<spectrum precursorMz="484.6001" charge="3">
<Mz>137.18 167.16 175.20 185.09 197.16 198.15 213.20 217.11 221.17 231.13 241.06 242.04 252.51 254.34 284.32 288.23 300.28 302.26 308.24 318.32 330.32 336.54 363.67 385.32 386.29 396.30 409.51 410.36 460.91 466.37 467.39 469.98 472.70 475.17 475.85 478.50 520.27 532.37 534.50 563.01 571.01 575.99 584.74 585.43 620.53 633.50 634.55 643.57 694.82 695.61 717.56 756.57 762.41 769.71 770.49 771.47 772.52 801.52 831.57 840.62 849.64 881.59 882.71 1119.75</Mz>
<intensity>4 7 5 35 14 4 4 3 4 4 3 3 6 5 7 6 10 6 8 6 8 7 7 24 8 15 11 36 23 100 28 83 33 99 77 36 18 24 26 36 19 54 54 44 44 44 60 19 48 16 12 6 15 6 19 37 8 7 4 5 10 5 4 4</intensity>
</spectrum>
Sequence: R[Label:13C(6)15N(4)]R[Label:13C(6)15N(4)]GGGVSETFTVR[Label:13C(6)15N(4)] (99%)
Monoisotopic mass: 1450.7783 Da; Precursor mass error: +0.1 ppm; Matched intensity: 40%; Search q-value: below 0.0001; Measured neutral mass: 1450.778 Da
Peak labels: [(475.17, "y(8)++"), (634.55, "b(12)++"), (584.74, "b(11)++"), (575.99, "b(11)-H2O++"), (633.50, "y(5)"), (410.36, "b(8)++"), (185.09, "y(1)"), (534.50, "b(10)++"), (532.37, "y(4)"), (385.32, "y(3)"), (460.91, "b(9)++"), (643.57, "y(12)++"), (762.41, "y(6)"), (849.64, "y(7)"), (386.29, "y(3) isotope"), (801.52, "b(8)-H2O"), (284.32, "y(2)"), (302.26, "b(6)++"), (831.57, "y(7)-H2O"), (1119.75, "y(11)")]

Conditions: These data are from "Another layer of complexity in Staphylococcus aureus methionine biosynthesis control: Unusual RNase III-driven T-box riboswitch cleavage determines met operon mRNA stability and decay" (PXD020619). Material from Staphylococcus aureus subsp. aureus str. Newman was analysed. Sample conditions: strain: Newman; material: cells; medium: chemically defined medium without methionine; treatment: methionine addition after methionine deprivation; dose: 10 mM methionine. Protease: trypsin. Fragment m/z values are accurate only to about 0.5.